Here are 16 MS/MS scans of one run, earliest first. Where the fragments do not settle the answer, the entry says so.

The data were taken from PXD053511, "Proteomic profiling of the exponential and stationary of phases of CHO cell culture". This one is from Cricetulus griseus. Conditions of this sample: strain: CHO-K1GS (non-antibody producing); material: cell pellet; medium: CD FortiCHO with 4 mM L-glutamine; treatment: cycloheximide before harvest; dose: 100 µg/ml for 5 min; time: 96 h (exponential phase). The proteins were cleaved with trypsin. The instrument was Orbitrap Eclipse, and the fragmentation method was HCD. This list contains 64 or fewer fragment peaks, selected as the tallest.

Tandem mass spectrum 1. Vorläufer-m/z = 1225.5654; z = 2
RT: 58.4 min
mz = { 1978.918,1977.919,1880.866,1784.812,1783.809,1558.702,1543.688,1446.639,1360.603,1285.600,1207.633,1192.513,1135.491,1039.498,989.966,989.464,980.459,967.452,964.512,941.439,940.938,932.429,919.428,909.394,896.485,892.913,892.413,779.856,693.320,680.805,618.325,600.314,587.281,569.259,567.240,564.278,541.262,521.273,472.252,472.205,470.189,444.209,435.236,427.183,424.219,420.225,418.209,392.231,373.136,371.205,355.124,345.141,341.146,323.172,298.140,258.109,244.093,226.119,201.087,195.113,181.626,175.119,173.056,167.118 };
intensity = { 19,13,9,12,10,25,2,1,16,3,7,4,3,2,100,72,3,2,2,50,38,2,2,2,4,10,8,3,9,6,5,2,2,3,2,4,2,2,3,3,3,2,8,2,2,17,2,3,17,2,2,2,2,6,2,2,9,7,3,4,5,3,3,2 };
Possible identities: {"DGAEVPPPQPTPAGPETDEEPYR as its M+1 isotope": "99%"}
PTMs: none
Fragment matches: y1 at 175.119 | y3 at 435.236 | y4 at 564.278 | y5 at 693.320 | y7 at 909.394 | y9 at 1135.491 | y10 at 1192.513 | y12 at 1360.603 | y12++ at 680.805 | y14 at 1558.702 | y14++ at 779.856 | y16 at 1783.809 | y16++ at 892.413 | y17 at 1880.866 | y17++ at 940.938 | y18 at 1977.919 | y18++ at 989.464 | b2 at 173.056 | b3 at 244.093 | b4 at 373.136 | b5 at 472.205 | b6 at 569.259 | y3-NH3 at 418.209 | y17-NH3++ at 932.429 | y18-H2O++ at 980.459 | b4-H2O at 355.124 | a4 at 345.141 | a5 at 444.209 | a6 at 541.262 | internal-PP-CO at 167.118 | internal-PP at 195.113 | internal-AE at 201.087 | internal-PQ at 226.119 | internal-GAE at 258.109 | internal-PPQ at 323.172 | internal-PPPQ at 420.225 | internal-PQPT at 424.219 | internal-PPQPT at 521.273 | internal-PPPQPT at 618.325 | y16++ isotope at 892.913 | y17++ isotope at 941.439 | y18++ isotope at 989.966 | y16 isotope at 1784.812 | y18 isotope at 1978.918

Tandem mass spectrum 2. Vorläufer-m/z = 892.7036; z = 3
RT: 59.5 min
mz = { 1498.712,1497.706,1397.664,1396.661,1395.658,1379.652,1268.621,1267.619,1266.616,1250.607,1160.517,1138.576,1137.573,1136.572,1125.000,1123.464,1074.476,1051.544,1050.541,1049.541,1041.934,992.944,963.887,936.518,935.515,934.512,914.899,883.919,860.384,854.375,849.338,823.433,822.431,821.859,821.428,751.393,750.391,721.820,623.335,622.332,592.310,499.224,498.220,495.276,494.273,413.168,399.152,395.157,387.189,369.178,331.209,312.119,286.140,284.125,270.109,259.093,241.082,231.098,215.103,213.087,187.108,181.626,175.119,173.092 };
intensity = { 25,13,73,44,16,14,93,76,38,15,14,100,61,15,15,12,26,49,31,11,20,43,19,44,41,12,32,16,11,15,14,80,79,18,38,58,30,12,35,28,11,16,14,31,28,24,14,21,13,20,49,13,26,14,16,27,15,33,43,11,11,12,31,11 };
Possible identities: {"EEATYGVWAEHDS[+79.9663]DEERPSFGGK": "80%"}
Fragment matches: y6 at 592.310 | y16++ at 963.887 | y18++ at 1041.934 | y19++ at 1123.464 | b2 at 259.093 | y2-NH3 at 187.108 | y13-H3PO4++ at 721.820 | y15-H3PO4++ at 821.859 | y16-H3PO4++ at 914.899 | y18-H3PO4++ at 992.944 | y19-H3PO4++ at 1074.476 | y20-H3PO4++ at 1125.000 | y21-H3PO4++ at 1160.517 | b2-H2O at 241.082 | b3-H2O at 312.119 | b4-H2O at 413.168 | a2 at 231.098

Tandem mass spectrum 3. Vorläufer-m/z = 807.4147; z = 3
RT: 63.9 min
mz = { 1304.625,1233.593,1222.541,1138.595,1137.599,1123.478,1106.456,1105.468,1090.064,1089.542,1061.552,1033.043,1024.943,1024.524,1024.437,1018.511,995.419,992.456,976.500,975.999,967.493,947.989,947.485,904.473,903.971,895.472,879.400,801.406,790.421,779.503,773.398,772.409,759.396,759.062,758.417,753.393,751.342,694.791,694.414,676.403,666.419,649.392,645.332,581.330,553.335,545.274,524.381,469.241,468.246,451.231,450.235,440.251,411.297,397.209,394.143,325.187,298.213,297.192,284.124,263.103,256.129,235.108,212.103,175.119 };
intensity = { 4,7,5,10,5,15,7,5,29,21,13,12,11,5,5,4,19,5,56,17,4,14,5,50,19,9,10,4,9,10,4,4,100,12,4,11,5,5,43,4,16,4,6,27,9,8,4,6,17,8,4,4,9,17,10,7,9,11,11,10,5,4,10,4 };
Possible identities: {"GSPGGLGSPSVEEKLEHLENQVR as its M+1 isotope": "90%"}
PTMs: none
Fragment matches: y1 at 175.119 | y5 at 645.332 | y6 at 758.417 | y7 at 895.472 | y8 at 1024.524 | y9 at 1137.599 | y15++ at 903.971 | y16++ at 947.485 | y17++ at 975.999 | y21+++ at 759.062 | b6 at 469.241 | y12-H2O++ at 753.393 | y17-NH3++ at 967.493 | b6-H2O at 451.231 | parent-NH3+++ at 801.406 | y21+++ isotope at 759.396 | y15++ isotope at 904.473 | y16++ isotope at 947.989 | y17++ isotope at 976.500 | y9 isotope at 1138.595

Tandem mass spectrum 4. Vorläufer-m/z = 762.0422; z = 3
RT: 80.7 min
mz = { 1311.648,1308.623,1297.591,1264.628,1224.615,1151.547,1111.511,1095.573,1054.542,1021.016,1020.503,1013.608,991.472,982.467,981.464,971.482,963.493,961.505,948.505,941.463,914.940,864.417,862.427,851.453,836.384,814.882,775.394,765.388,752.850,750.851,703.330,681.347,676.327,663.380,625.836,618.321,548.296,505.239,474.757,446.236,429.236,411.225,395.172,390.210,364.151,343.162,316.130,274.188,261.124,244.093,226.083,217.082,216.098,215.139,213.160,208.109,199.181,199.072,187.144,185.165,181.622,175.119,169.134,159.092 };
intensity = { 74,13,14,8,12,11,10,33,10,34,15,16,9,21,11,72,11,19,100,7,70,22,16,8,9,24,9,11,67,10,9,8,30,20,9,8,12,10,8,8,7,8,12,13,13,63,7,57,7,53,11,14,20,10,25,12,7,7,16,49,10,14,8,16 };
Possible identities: {"NEVITVQTPAFAESVTEGDVR and a sodium ion in place of a proton (+21.982 Da), position not fixed by the fragments": "90%"}
Fragment matches: y1 at 175.119 | y2 at 274.188 | y4 at 446.236 | y6 at 676.327 | y7 at 775.394 | y8 at 862.427 | y14++ at 750.851 | y15++ at 814.882 | y16++ at 864.417 | y17++ at 914.940 | y18++ at 971.482 | y19++ at 1021.016 | b2 at 244.093 | b3 at 343.162 | b2-H2O at 226.083 | a2 at 216.098

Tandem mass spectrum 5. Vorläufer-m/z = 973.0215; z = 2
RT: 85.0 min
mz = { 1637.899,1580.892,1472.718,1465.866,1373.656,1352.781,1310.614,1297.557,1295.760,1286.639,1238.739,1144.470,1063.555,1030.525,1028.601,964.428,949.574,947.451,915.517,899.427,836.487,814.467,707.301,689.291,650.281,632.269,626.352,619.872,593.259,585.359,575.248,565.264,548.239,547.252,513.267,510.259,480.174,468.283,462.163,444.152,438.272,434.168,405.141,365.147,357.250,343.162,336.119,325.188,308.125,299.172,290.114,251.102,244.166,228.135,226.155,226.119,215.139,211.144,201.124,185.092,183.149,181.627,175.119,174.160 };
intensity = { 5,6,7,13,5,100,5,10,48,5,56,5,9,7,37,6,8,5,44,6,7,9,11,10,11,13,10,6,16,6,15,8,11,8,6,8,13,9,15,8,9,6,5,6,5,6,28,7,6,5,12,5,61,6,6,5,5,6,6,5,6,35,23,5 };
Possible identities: {"GSYGDLGGPIITTQVT[+27.9949]IPK": "90%"}
PTMs: formylation on T16
Mass error: +4.1 ppm
Fragment matches: y2 at 244.166 | y3 at 357.250 | y5 at 585.359 | y7 at 814.467 | y8 at 915.517 | y9 at 1028.601 | y11 at 1238.739 | y11++ at 619.872 | y12 at 1295.760 | y13 at 1352.781 | y14 at 1465.866 | y15 at 1580.892 | b3 at 308.125 | b4 at 365.147 | b5 at 480.174 | b6 at 593.259 | b7 at 650.281 | b8 at 707.301 | b11 at 1030.525 | y2-H2O at 226.155 | y4-H2O at 468.283 | b3-H2O at 290.114 | b5-H2O at 462.163 | b6-H2O at 575.248 | b7-H2O at 632.269 | b8-H2O at 689.291 | b10-H2O at 899.427 | a6 at 565.264 | internal-PI-CO at 183.149 | internal-PI at 211.144 | internal-IT at 215.139 | internal-QV at 228.135 | internal-SY at 251.102 | internal-LGGP at 325.188 | internal-YGD at 336.119 | internal-GDLG at 343.162

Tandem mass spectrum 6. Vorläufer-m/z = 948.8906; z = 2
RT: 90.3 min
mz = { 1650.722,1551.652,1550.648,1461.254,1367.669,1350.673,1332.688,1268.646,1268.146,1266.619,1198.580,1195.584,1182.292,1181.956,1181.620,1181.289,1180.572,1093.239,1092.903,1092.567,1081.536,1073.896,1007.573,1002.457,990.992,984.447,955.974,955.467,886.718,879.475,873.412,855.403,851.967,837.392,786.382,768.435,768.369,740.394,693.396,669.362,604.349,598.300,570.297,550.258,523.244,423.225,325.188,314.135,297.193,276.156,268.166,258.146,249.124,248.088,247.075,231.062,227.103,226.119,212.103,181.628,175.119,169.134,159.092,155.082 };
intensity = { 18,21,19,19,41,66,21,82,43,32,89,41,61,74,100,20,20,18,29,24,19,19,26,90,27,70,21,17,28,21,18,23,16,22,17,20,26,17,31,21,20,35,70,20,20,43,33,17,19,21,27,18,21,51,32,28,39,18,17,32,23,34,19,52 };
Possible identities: {"MDSGTFTNLHWMEVND": "45%"}
Fragment matches: y2 at 248.088 | y14 at 1650.722 | b2 at 247.075 | b13 at 1550.648 | y2-NH3 at 231.062 | immonium W at 159.092 | b13 isotope at 1551.652

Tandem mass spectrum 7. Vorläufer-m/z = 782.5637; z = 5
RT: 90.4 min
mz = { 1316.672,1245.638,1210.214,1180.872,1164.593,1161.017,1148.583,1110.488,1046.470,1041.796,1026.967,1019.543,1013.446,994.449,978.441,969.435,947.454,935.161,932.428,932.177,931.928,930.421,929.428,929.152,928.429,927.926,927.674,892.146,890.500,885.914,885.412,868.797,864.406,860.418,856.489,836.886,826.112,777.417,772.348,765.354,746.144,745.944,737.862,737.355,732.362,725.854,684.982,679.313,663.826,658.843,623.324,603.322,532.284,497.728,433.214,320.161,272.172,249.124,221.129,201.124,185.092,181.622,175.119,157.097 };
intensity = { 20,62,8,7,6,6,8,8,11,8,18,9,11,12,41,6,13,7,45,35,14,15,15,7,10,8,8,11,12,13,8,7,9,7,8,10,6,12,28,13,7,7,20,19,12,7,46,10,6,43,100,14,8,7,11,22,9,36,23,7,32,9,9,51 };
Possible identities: {"SPPSAGYLVMVSHGASADEPPSLDPVQSFSQEAVNSGR + a potassium ion in place of a proton (+37.956 Da) (site open)": "40%"}
Fragment matches: y1 at 175.119 | y4 at 433.214 | y5 at 532.284 | y6 at 603.322 | y7 at 732.362 | y8 at 860.418 | y9 at 947.454 | y18++ at 978.441 | y19++ at 1026.967 | y28+++ at 969.435 | y34+++ at 1180.872 | b2 at 185.092 | b13++ at 663.826 | b18++ at 864.406 | y9-H2O at 929.428 | y9-NH3 at 930.421 | a2 at 157.097

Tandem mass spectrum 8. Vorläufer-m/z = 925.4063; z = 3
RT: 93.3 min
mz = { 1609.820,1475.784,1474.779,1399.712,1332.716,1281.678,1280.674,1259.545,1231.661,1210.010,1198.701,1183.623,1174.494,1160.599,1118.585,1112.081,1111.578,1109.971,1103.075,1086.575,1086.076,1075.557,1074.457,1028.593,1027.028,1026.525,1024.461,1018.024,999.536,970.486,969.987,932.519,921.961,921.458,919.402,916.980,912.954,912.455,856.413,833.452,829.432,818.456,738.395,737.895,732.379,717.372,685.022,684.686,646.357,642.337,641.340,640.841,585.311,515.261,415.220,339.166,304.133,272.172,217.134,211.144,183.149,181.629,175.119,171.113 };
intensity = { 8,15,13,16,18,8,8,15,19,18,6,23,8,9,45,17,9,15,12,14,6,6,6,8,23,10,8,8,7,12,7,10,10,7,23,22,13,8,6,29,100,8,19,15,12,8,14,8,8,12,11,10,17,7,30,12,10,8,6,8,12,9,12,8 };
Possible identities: {"QQVAEADMMMAGMASQAAQEAELNAR + a sodium ion in place of a proton (+21.982 Da) (site open)": "40%"}
Fragment matches: y1 at 175.119 | y20++ at 1074.457 | y21++ at 1109.971 | y22++ at 1174.494 | y23++ at 1210.010 | y24++ at 1259.545 | y8-H2O at 912.455 | b3-NH3 at 339.166 | parent-H2O+++ at 919.402

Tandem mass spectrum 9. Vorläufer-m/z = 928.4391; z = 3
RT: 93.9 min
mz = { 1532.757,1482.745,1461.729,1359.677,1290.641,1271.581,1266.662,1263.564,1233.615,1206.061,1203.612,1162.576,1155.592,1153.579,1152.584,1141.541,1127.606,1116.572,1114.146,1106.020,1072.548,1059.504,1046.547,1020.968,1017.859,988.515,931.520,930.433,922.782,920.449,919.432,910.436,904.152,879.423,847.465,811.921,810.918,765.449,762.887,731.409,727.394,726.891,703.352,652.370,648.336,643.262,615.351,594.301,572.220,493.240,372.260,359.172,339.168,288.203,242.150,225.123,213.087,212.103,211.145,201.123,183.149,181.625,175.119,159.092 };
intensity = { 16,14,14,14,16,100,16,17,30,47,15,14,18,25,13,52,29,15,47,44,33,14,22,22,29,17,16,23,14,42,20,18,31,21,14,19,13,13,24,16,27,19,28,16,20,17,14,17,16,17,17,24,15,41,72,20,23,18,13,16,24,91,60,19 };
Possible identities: {"LQMEAGLC[+57.0215]EEQLNQADSLLQSDIR and a sodium ion in place of a proton (+21.982 Da), position not fixed by the fragments": "40%"}
Fragment matches: y1 at 175.119 | y2 at 288.203 | y6 at 731.409 | y8 at 931.520 | y9 at 1046.547 | y12 at 1359.677 | y17++ at 1020.968 | y19++ at 1106.020 | y20++ at 1141.541 | y21++ at 1206.061 | y22++ at 1271.581 | b2 at 242.150 | b2-NH3 at 225.123

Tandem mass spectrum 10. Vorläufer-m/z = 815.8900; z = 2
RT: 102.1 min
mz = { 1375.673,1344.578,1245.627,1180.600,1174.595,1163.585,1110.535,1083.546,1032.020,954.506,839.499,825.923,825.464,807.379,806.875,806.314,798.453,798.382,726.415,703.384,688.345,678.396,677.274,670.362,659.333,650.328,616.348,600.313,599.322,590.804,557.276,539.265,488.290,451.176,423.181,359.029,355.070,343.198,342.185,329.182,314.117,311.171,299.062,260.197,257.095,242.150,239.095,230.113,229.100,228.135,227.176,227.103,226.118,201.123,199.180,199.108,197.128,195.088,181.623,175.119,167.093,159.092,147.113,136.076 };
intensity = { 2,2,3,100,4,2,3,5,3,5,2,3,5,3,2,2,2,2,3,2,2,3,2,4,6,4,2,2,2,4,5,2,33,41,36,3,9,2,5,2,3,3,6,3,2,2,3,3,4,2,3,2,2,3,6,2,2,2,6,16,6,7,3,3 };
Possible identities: {"C[+39.9949]LGHPEEFYNLLR": "75%"}
Fragment matches: y1 at 175.119 | y5 at 678.396 | y6 at 825.464 | y7 at 954.506 | y8 at 1083.546 | y9 at 1180.600 | y9++ at 590.804 | y10++ at 659.333 | b2 at 257.095 | b3 at 314.117 | b4 at 451.176 | b6 at 677.274 | b7 at 806.314 | y10-H2O++ at 650.328 | a2 at 229.100 | a4 at 423.181 | parent-H2O++ at 806.875 | parent-NH3++ at 807.379 | internal-GH-CO at 167.093 | internal-GH at 195.088 | internal-PE-CO at 199.108 | internal-LL-CO at 199.180 | internal-PE at 227.103 | internal-LL at 227.176 | internal-NL at 228.135 | immonium Y at 136.076

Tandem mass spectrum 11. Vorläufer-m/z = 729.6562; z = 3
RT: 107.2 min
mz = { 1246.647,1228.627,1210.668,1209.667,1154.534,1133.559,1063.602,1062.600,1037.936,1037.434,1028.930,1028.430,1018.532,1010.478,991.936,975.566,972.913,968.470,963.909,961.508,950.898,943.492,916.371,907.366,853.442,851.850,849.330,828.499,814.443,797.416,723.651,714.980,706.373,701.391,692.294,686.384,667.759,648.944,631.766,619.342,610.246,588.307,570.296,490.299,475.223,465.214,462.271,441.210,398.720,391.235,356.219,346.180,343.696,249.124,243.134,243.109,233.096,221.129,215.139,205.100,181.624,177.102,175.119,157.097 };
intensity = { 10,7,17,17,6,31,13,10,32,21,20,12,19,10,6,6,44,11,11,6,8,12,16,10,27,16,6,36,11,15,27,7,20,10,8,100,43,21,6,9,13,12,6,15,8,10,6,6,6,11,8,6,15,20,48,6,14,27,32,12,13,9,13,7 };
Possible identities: {"IEIESFFEGEDFSETLTR, carrying a calcium ion in place of two protons (+37.947 Da) at an undetermined site": "90%"}
Fragment matches: y1 at 175.119 | y4 at 490.299 | y5 at 619.342 | y6 at 706.373 | y7 at 853.442 | y8 at 968.470 | y10 at 1154.534 | y14++ at 851.850 | y15++ at 916.371 | y16++ at 972.913 | y16+++ at 648.944 | y17++ at 1037.434 | b2 at 243.134 | b3 at 356.219 | y15-H2O++ at 907.366 | y16-H2O++ at 963.909 | y17-H2O++ at 1028.430 | y17-NH3++ at 1028.930 | a2 at 215.139 | parent-H2O+++ at 723.651 | y17++ isotope at 1037.936

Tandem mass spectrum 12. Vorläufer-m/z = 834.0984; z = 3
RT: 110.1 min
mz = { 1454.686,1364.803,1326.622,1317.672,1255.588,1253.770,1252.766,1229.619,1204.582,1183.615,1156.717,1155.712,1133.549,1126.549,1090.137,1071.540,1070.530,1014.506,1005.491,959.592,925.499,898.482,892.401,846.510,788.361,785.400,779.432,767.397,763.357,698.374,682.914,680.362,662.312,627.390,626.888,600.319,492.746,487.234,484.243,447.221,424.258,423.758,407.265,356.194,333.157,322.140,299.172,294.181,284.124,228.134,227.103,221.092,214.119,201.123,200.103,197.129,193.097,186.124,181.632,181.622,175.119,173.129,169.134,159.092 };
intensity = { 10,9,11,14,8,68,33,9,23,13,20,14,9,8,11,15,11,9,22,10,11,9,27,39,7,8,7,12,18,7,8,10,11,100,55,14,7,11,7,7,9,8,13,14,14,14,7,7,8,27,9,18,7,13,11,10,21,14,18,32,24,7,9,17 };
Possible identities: {"VQQMIGQIDGLIAQLETSQQN[+0.9840]GK": "95%"}
PTMs: deamidation on N21
Mass error: +3.8 ppm
Fragment matches: y4 at 447.221 | y6 at 662.312 | y7 at 763.357 | y8 at 892.401 | y9 at 1005.491 | y10 at 1133.549 | y11 at 1204.582 | y12 at 1317.672 | b2 at 228.134 | b3 at 356.194 | b4 at 487.234 | b5 at 600.319 | b7 at 785.400 | b8 at 898.482 | b10 at 1070.530 | b11 at 1183.615 | y2-H2O at 186.124 | b7-H2O at 767.397 | internal-IGQ at 299.172

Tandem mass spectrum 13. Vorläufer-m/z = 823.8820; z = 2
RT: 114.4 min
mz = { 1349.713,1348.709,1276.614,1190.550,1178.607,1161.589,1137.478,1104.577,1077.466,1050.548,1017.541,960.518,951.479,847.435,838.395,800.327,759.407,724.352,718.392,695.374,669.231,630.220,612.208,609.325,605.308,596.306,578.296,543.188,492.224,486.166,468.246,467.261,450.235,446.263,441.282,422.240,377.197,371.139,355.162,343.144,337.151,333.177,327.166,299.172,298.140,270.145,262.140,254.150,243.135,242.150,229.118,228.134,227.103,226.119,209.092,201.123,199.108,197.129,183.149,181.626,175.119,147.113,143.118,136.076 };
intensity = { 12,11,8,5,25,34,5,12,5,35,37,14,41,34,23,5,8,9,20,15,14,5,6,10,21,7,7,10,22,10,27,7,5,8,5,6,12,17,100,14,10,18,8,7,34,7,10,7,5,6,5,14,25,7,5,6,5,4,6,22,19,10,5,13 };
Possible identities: {"C[+57.0215]N[-17.0265]LDGSGLEIIDAMR": "75%"}
Fragment matches: y1 at 175.119 | y3 at 377.197 | y4 at 492.224 | y5 at 605.308 | y6 at 718.392 | y7 at 847.435 | y8 at 960.518 | y9 at 1017.541 | y10 at 1104.577 | y11 at 1161.589 | y12 at 1276.614 | b3 at 371.139 | b4 at 486.166 | b5 at 543.188 | b6 at 630.220 | b8 at 800.327 | b6-H2O at 612.208 | b7-H2O at 669.231 | a3 at 343.144

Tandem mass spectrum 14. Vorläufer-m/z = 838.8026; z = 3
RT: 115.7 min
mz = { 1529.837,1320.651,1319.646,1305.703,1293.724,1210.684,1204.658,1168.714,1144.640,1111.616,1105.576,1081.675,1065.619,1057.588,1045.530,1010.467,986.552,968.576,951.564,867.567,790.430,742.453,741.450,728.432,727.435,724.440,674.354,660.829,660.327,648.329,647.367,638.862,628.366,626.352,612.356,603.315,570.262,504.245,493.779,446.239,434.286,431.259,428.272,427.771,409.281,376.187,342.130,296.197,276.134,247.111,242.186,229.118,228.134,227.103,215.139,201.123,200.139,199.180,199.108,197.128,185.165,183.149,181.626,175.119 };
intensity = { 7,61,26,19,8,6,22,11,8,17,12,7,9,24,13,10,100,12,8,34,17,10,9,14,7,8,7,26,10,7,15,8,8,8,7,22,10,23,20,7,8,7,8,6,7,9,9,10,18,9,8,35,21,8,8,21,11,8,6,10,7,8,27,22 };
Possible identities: {"QVVSTLLINIIPEDYSPLNLSGK as its M+1 isotope": "80%"}
Fragment matches: y7 at 728.432 | y12 at 1319.646 | y12++ at 660.327 | b2 at 228.134 | b6 at 628.366 | b7 at 741.450 | b9 at 968.576 | a2 at 200.139 | y12++ isotope at 660.829 | b7 isotope at 742.453 | y12 isotope at 1320.651

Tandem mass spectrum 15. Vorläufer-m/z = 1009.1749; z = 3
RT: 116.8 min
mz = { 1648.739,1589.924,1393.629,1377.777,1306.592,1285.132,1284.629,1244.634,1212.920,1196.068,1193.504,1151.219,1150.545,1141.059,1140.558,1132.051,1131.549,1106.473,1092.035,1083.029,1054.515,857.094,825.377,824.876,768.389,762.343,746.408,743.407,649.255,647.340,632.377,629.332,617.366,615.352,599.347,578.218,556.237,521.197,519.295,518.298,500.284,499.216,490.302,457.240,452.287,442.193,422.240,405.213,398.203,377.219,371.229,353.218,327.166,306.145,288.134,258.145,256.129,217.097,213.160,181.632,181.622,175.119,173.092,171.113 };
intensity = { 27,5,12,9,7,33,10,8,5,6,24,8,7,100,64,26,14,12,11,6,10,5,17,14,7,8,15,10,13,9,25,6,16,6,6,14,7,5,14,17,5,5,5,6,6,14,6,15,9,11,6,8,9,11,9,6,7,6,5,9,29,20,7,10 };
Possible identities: {"FSAVLVEPPPLNLPSASLSSQELAGGPGDGP with a sodium ion in place of a proton (+21.982 Da); the site is not settled": "90%"}
Fragment matches: y2 at 173.092 | y6 at 521.197 | y7 at 578.218 | y8 at 649.255 | y9 at 762.343 | y12 at 1106.473 | y13 at 1193.504 | y14 at 1306.592 | y15 at 1393.629 | y18 at 1648.739 | b3 at 306.145 | b4 at 405.213 | b5 at 518.298 | b6 at 617.366 | b7 at 746.408 | b13 at 1377.777 | b2-H2O at 217.097 | b3-H2O at 288.134 | b5-H2O at 500.284 | a4 at 377.219 | a5 at 490.302 | internal-PSA at 256.129 | internal-SAV at 258.145 | internal-SAVL at 371.229 | internal-PPLN at 422.240 | internal-PPPLN at 519.295 | internal-PPPLNL at 632.377

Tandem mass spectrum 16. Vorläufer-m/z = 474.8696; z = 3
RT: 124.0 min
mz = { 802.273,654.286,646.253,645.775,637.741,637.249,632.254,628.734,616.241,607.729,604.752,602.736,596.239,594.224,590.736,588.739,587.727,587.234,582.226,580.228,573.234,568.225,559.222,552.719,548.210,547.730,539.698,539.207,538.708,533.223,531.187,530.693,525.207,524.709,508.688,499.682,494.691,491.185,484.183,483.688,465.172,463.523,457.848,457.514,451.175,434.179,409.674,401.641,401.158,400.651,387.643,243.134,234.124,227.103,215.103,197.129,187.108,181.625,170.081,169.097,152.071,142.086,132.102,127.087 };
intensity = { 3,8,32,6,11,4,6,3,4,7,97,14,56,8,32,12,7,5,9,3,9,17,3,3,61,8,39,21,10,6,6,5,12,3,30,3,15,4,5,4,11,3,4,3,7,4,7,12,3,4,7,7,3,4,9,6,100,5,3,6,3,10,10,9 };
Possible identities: no reliable match